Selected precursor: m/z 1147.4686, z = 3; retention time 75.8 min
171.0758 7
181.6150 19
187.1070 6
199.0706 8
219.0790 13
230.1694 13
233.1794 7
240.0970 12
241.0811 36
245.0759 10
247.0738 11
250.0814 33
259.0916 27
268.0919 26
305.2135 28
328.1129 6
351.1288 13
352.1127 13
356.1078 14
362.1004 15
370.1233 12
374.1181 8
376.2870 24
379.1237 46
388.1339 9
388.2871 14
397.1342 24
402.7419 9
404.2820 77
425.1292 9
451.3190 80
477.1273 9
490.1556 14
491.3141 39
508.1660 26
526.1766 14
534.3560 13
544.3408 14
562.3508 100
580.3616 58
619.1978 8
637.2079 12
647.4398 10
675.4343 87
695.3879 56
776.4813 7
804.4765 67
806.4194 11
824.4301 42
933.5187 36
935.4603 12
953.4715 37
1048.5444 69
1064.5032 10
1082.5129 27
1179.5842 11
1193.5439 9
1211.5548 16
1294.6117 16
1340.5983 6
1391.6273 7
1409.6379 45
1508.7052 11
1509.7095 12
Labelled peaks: 562.3508 -> b3; 675.4343 -> b4; 451.3190 -> y1; 404.2820 -> b1; 1048.5444 -> b7; 804.4765 -> b5; 580.3616 -> y2; 695.3879 -> y3; 1409.6379 -> b10; 824.4301 -> y4; 491.3141 -> b2; 953.4715 -> y5; 241.0811 -> internal-EE-H2O; 933.5187 -> b6; 305.2135 -> whole tag; 259.0916 -> internal-EE; 1082.5129 -> y6; 376.2870 -> a1; 1211.5548 -> y7; 1294.6117 -> b9; 362.1004 -> internal-DMD; 356.1078 -> internal-EED-H2O; 544.3408 -> b3-H2O; 219.0790 -> internal-DM-CO; 534.3560 -> a3; 935.4603 -> y5-H2O; 1509.7095 -> b11 iso1; 370.1233 -> internal-EEE-H2O; 1179.5842 -> b8; 1508.7052 -> b11; 806.4194 -> y4-H2O; 247.0738 -> internal-DM; 1064.5032 -> y6-H2O; 647.4398 -> a4; 245.0759 -> internal-ED; 388.1339 -> internal-EEE; 477.1273 -> internal-DMDD; 1193.5439 -> y7-H2O; 374.1181 -> internal-EED; 776.4813 -> a5; 1391.6273 -> b10-H2O; 1340.5983 -> y8
Best hit: [TMTpro]-VSALEEDMDDVES[Phospho]S[Phospho]EEEEEEDEK[TMTpro] 99%
Mods: a TMTpro tag on the N-terminus, phosphorylation on S13, phosphorylation on S14 and a TMTpro tag on K23
Calculated mass: 3439.3808 Da
Error: +0.9 ppm
Explained intensity: 78%
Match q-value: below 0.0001
From protein: Pre-mRNA-splicing factor 38A (PRPF38A, Q8NAV1)
Location: 181-203
Taxon: Homo sapiens
Observed mass: 3439.384 Da
Order taken from the database: E12-E15

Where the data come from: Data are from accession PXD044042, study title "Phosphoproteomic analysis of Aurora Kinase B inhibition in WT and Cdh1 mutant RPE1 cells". The sample is from Homo sapiens. Conditions of this sample: strain: RPE1; material: cells; tmt mix: wild type and Cdh1 mutant, barasertib and untreated. Cleavage enzyme: trypsin. Data were collected with HCD fragmentation on Orbitrap Eclipse.